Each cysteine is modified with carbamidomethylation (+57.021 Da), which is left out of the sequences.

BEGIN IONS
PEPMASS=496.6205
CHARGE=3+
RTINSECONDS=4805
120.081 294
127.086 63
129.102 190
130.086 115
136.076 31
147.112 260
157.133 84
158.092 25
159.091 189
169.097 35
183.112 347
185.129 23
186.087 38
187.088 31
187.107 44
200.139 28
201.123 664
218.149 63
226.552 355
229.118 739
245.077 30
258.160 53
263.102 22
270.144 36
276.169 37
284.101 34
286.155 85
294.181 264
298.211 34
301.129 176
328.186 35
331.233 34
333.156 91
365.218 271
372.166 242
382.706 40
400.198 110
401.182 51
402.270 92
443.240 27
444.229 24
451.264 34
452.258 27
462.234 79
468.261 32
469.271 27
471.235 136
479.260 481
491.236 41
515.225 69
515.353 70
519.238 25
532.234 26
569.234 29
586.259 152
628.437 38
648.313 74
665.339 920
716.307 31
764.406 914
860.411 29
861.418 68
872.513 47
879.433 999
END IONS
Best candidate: KAPATFDELIALAK
Match probability: 99%
Also possible: none
Modifications: none; Calculated monoisotopic mass: 1486.8395 Da; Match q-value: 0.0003; Protein: Maltose ABC transporter substrate-binding protein (CBS1_02385, A0ABX5QQG3); Position in protein: 140-153; Organism: Fervidobacterium changbaicum; Order not shown by the fragments: K1-A2, P3-T5, D7-E8
Peaks accounted for: y(2)-NH3 (201.12), b(2)-NH3 (183.11), immonium F (120.08), y(1) (147.11), y(1)-H2O (129.10), y(1)-NH3 (130.09), y(4) (402.27), y(5) (515.35), y(2) (218.15), y(8) (872.51), y(6) (628.44), PAT internal (270.14), LIA internal (298.21), b(5)-H2O (451.26), y(3) (331.23), b(8) (860.41), b(2) (200.14), b(5) (469.27)

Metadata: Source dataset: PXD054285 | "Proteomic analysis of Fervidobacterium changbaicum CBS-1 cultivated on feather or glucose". The analysed material came from Fervidobacterium changbaicum. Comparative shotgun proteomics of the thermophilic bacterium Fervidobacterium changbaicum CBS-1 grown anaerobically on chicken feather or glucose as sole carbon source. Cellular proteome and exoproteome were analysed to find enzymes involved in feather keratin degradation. The sample: strain: CBS-1; genome: CP026721. Enzyme: trypsin. Mass spectrometer: Orbitrap Exploris 480.